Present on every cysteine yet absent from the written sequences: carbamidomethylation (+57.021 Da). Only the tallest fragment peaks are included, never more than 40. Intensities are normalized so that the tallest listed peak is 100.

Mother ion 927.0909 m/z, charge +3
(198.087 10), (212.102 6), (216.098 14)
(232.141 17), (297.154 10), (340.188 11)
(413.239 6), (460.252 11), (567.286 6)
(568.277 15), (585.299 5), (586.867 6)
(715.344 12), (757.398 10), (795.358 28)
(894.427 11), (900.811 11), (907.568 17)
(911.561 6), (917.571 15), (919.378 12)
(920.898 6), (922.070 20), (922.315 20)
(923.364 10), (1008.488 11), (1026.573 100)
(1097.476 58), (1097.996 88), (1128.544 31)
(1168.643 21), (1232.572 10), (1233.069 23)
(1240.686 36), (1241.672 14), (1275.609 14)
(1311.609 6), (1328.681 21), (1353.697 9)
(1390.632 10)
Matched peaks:
y2 +GR	232.141
y4 +LD	460.252
y7 +GYD	795.358
y8 +V	894.427
y10 +PH	1128.544
y11 +F	1275.609
y12 +D	1390.632
y21^2	1232.572
b2 +NT	216.098
b6	585.299
b2-H2O	198.087
b3-H2O	297.154
b6-H2O	567.286
b6-NH3	568.277
internal PLE	340.188
y21^2 isotope	1233.069
Candidate sequences:
* NTVGNVPLEWYDDFPHVGYDLDGR isolated at M+1 0.85
Mods: none
Share of listed intensity explained: 30%
Backbone bonds with an ion: 10 of 23
Protein match: Ribosome biogenesis protein BOP1 (BOP1, Q14137)
Position in protein: 134-157
Order not fixed by the main ion series: N1-T2, G4-V6, P7-D12, P15-H16, G18-D20, L21-D22, G23-R24

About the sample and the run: Origin (species): Homo sapiens. Sample details: material: cell lysate tryptic digest; method: 1D RP UHPLC-MS/MS, 360 min gradient. The digesting enzyme was trypsin. Fragmentation was done with HCD.